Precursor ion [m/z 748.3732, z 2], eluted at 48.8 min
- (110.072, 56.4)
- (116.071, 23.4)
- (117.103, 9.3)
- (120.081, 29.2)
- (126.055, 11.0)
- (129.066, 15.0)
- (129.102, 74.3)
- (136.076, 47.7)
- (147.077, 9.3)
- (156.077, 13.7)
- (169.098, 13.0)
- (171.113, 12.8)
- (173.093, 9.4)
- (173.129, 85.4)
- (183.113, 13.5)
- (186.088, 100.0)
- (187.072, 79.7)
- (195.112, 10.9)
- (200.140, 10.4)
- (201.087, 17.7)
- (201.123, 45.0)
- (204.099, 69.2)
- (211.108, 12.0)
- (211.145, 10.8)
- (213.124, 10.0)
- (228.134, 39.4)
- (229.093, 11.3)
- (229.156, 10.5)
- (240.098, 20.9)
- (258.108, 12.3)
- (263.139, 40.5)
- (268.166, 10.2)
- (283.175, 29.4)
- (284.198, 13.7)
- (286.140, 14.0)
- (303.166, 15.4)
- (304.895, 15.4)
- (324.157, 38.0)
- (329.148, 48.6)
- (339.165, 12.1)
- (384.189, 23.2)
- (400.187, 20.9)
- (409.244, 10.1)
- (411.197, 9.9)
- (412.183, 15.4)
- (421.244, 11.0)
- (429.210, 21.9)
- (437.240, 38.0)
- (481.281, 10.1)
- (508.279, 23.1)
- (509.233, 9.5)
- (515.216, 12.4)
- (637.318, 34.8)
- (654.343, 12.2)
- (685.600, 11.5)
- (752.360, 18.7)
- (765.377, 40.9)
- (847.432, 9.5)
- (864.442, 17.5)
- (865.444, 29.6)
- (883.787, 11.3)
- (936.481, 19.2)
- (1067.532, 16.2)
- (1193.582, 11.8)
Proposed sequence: SLGGNPPEIAEQVQG, firm
Mods: none
Chemical formula: C63H102N18O24
Precursor error: +0.3 ppm
Explained intensity: 52%
Bond coverage: 7 of 14
Protein: Uncharacterized protein (HERILL_LOCUS122, A0A7R8YLT3)
Protein positions: 102-116
Species: Hermetia illucens
Measured neutral mass: 1494.732 Da
Stretches of unproven order: S1-L2, G3-N5, P6-E8, E11-Q12, Q14-G15
Fragment annotation: y2+ (204.099), y3+ (303.166), y10+ (1067.532), b2+ (201.123), b5+ (429.210), b8+ (752.360), b9+ (865.444), b10+ (936.481), b12+ (1193.582), y2-H2O+ (186.088), y2-NH3+ (187.072), y3-NH3+ (286.140), b2-H2O+ (183.113), b5-H2O+ (411.197), b5-NH3+ (412.183), b6-NH3+ (509.233), b9-H2O+ (847.432), a2+ (173.129), internal LGG (228.134), internal GGN (229.093), internal PPE (324.157), internal AEQ (329.148), internal PPEI (437.240), internal PPEIA (508.279), internal PPEIAE (637.318)

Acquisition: The biological source of the sample is Hermetia illucens. Data were acquired on peptides that had not been treated with a protease. Precursors were fragmented using HCD; instrument: Q Exactive HF-X.